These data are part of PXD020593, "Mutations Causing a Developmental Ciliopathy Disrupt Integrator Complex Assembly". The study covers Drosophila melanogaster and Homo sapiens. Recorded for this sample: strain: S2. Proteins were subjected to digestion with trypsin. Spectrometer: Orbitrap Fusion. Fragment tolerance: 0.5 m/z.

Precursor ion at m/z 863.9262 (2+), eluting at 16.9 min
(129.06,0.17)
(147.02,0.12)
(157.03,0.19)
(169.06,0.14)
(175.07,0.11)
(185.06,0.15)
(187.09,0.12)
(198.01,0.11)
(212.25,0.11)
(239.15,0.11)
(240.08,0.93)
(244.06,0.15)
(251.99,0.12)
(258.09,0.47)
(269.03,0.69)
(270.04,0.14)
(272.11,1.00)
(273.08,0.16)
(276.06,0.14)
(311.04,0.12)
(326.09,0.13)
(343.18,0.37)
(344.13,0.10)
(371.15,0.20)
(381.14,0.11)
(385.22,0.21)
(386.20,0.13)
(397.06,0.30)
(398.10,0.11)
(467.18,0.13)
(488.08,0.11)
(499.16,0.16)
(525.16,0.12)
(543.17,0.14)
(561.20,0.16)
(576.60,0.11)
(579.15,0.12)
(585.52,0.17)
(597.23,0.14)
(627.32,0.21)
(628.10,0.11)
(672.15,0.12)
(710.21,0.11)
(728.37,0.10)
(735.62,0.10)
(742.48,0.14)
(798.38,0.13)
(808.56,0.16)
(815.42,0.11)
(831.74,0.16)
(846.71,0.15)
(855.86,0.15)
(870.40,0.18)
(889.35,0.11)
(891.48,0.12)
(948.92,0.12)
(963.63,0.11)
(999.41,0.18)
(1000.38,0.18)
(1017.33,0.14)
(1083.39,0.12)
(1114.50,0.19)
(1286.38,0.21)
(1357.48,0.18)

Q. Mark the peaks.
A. 147.02 is y1+ +K; 276.06 is y2+ +E; 561.20 is y5+ +LGD; 889.35 is y8+ +AQE; 1017.33 is y9+ +Q; 798.38 is y14++; 269.03 is b2+ +MH; 397.06 is b3+ +Q; 597.23 is b5+ +SL; 710.21 is b6+ +I; 129.06 is y1-H2O+; 258.09 is y2-H2O+; 543.17 is y5-H2O+; 999.41 is y9-H2O+; 1000.38 is y9-NH3+; 467.18 is b4-NH3+; 579.15 is b5-H2O+; 891.48 is b8-H2O+

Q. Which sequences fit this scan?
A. MHQSLIQAQELGDEK (confidence 99%)

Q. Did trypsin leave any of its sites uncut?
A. Missed cleavages: none.

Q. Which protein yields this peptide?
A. Inhibitor of growth protein (Dmel\CG7379, Q9VEF5, Drosophila melanogaster), residues 79 to 93.

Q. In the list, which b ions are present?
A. b2, b3, b5 and b6.

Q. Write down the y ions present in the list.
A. y1, y2, y5, y8, y9 and y14.